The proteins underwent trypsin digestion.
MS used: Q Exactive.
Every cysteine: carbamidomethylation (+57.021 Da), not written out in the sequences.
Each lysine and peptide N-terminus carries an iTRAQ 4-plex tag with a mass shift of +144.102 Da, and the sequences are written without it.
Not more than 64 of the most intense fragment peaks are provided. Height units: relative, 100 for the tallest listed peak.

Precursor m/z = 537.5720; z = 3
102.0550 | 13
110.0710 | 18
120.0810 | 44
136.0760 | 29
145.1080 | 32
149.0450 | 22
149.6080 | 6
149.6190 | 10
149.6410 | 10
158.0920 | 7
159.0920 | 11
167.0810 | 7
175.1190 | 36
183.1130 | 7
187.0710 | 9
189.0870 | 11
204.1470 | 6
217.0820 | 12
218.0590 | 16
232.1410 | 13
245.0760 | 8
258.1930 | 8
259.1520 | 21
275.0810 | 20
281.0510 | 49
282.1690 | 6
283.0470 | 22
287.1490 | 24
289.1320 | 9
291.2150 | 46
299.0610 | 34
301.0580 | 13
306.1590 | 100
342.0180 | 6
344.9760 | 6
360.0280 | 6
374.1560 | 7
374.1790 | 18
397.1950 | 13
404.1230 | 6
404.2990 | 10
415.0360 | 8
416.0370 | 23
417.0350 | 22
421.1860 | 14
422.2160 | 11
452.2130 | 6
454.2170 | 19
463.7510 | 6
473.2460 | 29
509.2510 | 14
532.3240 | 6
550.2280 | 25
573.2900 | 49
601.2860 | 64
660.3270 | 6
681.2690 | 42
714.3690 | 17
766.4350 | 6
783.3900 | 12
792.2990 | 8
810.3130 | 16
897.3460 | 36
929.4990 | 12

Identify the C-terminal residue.
The residue is arginine (R).

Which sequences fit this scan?
HN(+0.98)GFLSEMEDMR (prob. 0.99)

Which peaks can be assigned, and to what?
102.0550 = immonium E | 110.0710 = immonium H | 120.0810 = immonium F | 145.1080 = tag ion | 158.0920 = y1-NH3 | 175.1190 = y1 | 189.0870 = int SE-CO | 217.0820 = int SE | 245.0760 = int ED | 282.1690 = b1 | 289.1320 = y2-NH3 | 306.1590 = y2 | 397.1950 = b2 | 421.1860 = y3 | 454.2170 = b3 | 550.2280 = y4 | 573.2900 = a4 | 601.2860 = b4 | 681.2690 = y5 | 714.3690 = b5 | 783.3900 = b6-H2O | 792.2990 = y6-H2O | 810.3130 = y6 | 897.3460 = y7

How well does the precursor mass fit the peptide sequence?
The deviation from the calculated m/z of 537.5735 is -2.8 ppm.